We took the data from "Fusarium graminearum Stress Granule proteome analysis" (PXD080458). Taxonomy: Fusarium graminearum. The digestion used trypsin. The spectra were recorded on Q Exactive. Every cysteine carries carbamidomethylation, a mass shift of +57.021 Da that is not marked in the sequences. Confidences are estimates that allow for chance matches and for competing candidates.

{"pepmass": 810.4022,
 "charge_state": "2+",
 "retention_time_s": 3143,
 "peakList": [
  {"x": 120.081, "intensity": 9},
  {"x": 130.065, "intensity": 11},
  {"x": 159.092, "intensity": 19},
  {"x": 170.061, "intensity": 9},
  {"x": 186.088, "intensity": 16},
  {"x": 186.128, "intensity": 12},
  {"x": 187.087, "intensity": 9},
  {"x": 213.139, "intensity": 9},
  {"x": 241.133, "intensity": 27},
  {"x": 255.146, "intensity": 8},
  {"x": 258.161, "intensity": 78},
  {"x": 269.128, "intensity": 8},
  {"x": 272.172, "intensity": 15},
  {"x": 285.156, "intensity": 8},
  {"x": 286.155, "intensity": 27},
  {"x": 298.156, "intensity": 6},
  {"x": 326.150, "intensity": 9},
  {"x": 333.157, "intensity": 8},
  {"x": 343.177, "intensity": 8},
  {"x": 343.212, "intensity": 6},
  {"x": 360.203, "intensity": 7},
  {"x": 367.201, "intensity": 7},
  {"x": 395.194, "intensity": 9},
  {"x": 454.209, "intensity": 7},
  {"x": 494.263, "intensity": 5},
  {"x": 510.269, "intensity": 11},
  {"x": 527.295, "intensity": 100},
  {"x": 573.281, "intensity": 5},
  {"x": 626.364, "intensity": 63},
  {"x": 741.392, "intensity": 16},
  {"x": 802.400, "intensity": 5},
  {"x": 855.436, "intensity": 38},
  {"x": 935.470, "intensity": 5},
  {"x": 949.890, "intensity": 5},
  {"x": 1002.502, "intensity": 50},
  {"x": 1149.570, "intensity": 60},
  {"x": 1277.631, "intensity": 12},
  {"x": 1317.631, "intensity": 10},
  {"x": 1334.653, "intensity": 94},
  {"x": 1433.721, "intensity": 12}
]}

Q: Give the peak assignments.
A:
y2 +PR: 272.172
y3 +A: 343.212
y5 +PS: 527.295
y6 +V: 626.364
y7 +D: 741.392
y8 +N: 855.436
y9 +F: 1002.502
y10 +F: 1149.570
y11 +Q: 1277.631
y12 +G: 1334.653
y13 +V: 1433.721
b2 +WV: 286.155
b3 +G: 343.177
y2-NH3: 255.146
y5-NH3: 510.269
y12-NH3: 1317.631
b4-NH3: 454.209
a2: 258.161
int GQ: 186.088
int VGQ: 285.156
int GQF: 333.157
immonium F: 120.081
immonium W: 159.092

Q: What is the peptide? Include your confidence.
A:
- WVGQFFNDVPSAPR (confidence 0.99)

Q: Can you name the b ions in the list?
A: b2 and b3.

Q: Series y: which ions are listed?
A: y2, y3, y5, y6, y7, y8, y9, y10, y11, y12 and y13.